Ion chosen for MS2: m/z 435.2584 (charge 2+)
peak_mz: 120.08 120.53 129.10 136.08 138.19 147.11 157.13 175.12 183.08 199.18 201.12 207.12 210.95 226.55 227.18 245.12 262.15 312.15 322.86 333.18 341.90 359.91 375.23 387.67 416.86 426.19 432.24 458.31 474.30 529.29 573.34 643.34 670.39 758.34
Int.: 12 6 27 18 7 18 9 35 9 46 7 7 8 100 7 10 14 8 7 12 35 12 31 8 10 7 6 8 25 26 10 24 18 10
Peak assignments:
y1-H2O 129.10
y1 147.11
a2 199.18
y2-NH3 201.12
b2 227.18
y3 333.18
y4 432.24
y5 529.29
y6 643.34
Matches:
1. IINPVDAK	secure, 99%
Mods: none
Precursor mass error: +0.5 ppm
Share of listed intensity explained: 29%
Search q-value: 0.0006
Protein: Pre-mRNA-splicing factor RSE1 (FOMPIDRAFT_95487, S8EML1)
Residues: 863-870
Neutral mass: 868.502 Da

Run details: The sample derives from Fomitopsis pinicola. The sample was digested using trypsin. Acquisition was done on Orbitrap Exploris 480.